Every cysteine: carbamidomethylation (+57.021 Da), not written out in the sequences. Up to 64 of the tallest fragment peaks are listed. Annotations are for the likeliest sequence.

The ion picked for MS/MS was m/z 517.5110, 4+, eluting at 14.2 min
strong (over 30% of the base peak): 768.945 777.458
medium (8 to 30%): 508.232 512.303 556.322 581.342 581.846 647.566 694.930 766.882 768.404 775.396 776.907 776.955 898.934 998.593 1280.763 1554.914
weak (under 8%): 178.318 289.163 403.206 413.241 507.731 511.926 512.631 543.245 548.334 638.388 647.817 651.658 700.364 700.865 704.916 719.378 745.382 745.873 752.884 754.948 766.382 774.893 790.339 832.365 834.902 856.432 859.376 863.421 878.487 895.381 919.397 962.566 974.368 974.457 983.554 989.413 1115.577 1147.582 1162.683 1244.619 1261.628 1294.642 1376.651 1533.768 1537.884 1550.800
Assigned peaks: c_9^2 at 543.245; c_17^3 at 651.658; y_13-H2O^2 at 768.404; c_14^2 at 834.902; c_16^2 at 898.934; z_9 at 983.554
Call: ASPEETRCHFPPKNAGRL - 0.60
Neutral mass: 2066.015 Da

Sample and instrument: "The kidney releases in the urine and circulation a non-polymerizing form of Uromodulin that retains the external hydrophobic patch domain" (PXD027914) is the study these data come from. The sample derives from Homo sapiens. Sample conditions: method: Orbitrap Fusion Lumos, chymotrypsin digest, EThcD. The protease here was chymotrypsin. The fragmentation method was EThcD.